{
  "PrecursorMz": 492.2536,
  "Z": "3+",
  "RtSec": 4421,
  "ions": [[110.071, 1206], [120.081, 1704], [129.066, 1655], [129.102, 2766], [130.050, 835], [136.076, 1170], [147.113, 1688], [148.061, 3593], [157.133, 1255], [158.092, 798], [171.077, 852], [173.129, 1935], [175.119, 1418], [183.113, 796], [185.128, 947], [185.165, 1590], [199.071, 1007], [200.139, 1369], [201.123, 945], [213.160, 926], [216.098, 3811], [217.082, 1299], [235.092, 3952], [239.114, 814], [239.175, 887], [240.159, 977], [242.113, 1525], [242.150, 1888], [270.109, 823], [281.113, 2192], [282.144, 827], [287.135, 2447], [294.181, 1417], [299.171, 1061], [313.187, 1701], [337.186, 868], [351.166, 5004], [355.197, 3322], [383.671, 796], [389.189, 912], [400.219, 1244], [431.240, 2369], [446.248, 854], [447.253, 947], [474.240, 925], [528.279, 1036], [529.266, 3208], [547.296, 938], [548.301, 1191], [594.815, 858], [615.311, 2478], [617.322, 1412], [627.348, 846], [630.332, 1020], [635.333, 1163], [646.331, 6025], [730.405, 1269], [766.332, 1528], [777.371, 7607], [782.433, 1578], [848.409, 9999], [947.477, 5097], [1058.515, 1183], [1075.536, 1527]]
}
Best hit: TNALQVAMSQHFK
Certainty: 0.99
Modified residues: none | Precursor mass error: -0.6 ppm | Bonds covered: 10 of 12 | Taxon: Saccharomyces cerevisiae | Order not fixed by the main ion series: T1-N2, S9-Q10
Peak identities:
- imm. H, 110.071
- imm. F, 120.081
- y1-H2O, 129.102
- y1, 147.113
- int(AL-CO), 157.133
- int(AL), 185.128
- b2-NH3, 199.071
- b2, 216.098
- int(LQ), 242.150
- b3-NH3, 270.109
- b3, 287.135
- y2, 294.181
- int(NAL), 299.171
- int(ALQ), 313.187
- y6++, 389.189
- b4, 400.219
- y3, 431.240
- y8++, 474.240
- b5, 528.279
- y9-H2O++, 529.266
- y10++, 594.815
- b6, 627.348
- y11++, 630.332
- y5, 646.331
- y6, 777.371
- y7, 848.409
- y8, 947.477
- y9-NH3, 1058.515
- y9, 1075.536

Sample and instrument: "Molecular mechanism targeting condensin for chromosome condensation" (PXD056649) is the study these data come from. Biological source: Saccharomyces cerevisiae. Sample details: material: recombinant full-length Sgo1 with condensin holo-complex; treatment: BS3 crosslinking; extract: gel band, GluC then trypsin digest. Protease: trypsin. Data were collected on Orbitrap Fusion Lumos.